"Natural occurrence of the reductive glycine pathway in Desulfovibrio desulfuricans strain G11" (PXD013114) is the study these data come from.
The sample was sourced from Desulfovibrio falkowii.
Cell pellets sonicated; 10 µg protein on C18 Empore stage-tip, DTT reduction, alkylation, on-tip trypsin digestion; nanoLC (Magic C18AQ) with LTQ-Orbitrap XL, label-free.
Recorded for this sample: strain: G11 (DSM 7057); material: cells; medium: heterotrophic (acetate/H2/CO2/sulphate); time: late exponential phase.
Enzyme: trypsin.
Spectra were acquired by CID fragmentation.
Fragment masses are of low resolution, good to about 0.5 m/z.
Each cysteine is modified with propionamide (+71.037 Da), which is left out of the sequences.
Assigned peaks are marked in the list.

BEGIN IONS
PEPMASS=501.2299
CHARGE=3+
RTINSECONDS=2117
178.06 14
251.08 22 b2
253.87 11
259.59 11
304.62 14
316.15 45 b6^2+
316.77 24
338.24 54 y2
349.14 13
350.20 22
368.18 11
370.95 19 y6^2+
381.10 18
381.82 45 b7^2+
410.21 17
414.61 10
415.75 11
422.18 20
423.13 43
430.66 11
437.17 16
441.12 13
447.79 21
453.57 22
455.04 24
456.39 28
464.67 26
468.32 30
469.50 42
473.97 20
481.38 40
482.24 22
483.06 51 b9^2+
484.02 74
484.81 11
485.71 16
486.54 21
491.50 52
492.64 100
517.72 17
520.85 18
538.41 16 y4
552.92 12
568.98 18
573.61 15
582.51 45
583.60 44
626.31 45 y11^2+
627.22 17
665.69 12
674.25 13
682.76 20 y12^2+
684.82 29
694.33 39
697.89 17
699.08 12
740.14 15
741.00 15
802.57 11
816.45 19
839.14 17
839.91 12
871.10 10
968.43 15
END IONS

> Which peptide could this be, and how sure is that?
HLAGHDMTTAEYR (good, 95%)

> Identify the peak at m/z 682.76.
The peak at m/z 682.76 is y12^2+: the last 12 residues (LAGHDMTTAEYR), charge 2+.

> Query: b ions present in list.
b2, b6, b7 and b9.

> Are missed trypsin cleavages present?
Missed sites: 0.